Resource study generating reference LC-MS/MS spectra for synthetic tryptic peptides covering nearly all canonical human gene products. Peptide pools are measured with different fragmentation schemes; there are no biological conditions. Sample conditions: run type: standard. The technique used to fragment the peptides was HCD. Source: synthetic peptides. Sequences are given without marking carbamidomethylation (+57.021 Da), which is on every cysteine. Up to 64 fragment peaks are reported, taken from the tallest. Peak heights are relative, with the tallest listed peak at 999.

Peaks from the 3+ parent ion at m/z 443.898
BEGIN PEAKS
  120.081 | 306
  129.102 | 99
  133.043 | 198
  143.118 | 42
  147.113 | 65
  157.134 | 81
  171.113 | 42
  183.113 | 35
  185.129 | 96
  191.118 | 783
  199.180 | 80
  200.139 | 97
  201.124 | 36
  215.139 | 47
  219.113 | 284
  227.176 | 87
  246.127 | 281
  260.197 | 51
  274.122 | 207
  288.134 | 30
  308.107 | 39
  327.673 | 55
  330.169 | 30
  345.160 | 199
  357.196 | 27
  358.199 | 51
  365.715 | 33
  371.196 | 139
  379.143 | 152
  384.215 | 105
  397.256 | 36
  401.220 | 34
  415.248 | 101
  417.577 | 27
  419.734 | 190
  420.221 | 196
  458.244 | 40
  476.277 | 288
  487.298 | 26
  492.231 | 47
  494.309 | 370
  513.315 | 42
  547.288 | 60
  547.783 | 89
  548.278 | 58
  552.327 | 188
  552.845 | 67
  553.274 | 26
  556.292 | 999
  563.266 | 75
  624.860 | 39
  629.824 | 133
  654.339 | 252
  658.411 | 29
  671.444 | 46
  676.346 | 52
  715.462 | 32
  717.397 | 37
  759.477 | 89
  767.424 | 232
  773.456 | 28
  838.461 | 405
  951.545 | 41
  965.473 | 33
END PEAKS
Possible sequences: {"AFCLALCPHLK": "secure, 99%"}
Formula: C60H96N16O14S2
Calculated mass: 1328.6733 Da
Matched intensity: 80%
Ions assigned:
BEGIN PEAKS
  120.081 | 306 "imm. F"
  129.102 | 99 "y1-H2O+"
  133.043 | 198 "imm. C(cam)"
  143.118 | 42 "?"
  147.113 | 65 "y1+"
  157.134 | 81 "LA-CO internal"
  171.113 | 42 "?"
  183.113 | 35 "?"
  185.129 | 96 "LA internal"
  191.118 | 783 "a2+"
  199.180 | 80 "?"
  200.139 | 97 "?"
  201.124 | 36 "?"
  215.139 | 47 "?"
  219.113 | 284 "b2+"
  227.176 | 87 "?"
  246.127 | 281 "CL-CO internal"
  260.197 | 51 "y2+"
  274.122 | 207 "CL internal"
  288.134 | 30 "?"
  308.107 | 39 "FC internal"
  327.673 | 55 "y5++"
  330.169 | 30 "?"
  345.160 | 199 "CLA internal"
  357.196 | 27 "?"
  358.199 | 51 "?"
  365.715 | 33 "?"
  371.196 | 139 "y9+++"
  379.143 | 152 "b3+"
  384.215 | 105 "y6++"
  397.256 | 36 "y3+"
  401.220 | 34 "?"
  415.248 | 101 "?"
  417.577 | 27 "?"
  419.734 | 190 "y7++"
  420.221 | 196 "y10+++"
  458.244 | 40 "CLAL internal"
  476.277 | 288 "y8++"
  487.298 | 26 "?"
  492.231 | 47 "b4+"
  494.309 | 370 "y4+"
  513.315 | 42 "?"
  547.288 | 60 "?"
  547.783 | 89 "y9-NH3++"
  548.278 | 58 "?"
  552.327 | 188 "?"
  552.845 | 67 "?"
  553.274 | 26 "?"
  556.292 | 999 "y9++"
  563.266 | 75 "b5+"
  624.860 | 39 "?"
  629.824 | 133 "y10++"
  654.339 | 252 "y5+"
  658.411 | 29 "?"
  671.444 | 46 "?"
  676.346 | 52 "b6+"
  715.462 | 32 "?"
  717.397 | 37 "?"
  759.477 | 89 "?"
  767.424 | 232 "y6+"
  773.456 | 28 "?"
  838.461 | 405 "y7+"
  951.545 | 41 "y8+"
  965.473 | 33 "?"
END PEAKS